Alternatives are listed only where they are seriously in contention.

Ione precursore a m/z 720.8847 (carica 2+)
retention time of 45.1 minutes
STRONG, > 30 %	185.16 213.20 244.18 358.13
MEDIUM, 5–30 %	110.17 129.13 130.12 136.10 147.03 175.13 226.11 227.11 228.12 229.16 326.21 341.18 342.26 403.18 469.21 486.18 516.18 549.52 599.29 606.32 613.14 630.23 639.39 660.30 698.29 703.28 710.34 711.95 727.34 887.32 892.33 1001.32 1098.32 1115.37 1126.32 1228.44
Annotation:
* 185.16 = a2
* 213.20 = b2
* 244.18 = y2
* 358.13 = y3
* 1115.37 = y9
* 486.18 = y4
* 1001.32 = y8
* 599.29 = y5
* 887.32 = y7
* 727.34 = y6
* 147.03 = y1
* 1228.44 = y10
* 129.13 = y1-18
* 341.18 = y3-17
* 711.95 = p-18^2+
* 469.21 = y4-17
* 226.11 = y2-18
* 710.34 = y6-17
* 326.21 = b3
Call: IVLNNC[+57.0215]QLQNPK
Chance of being right: 0.99
Matched intensity: 73%
Cleavages seen: 10 of 11

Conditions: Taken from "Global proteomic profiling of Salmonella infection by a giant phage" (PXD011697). Organism: Salmonella phage SPN3US. Sample details: material: cells; medium: M9CA medium with glucose. The digest was prepared with trypsin. These spectra were measured on Orbitrap Fusion Lumos. The fragment scans are low resolution (about ±0.5 m/z).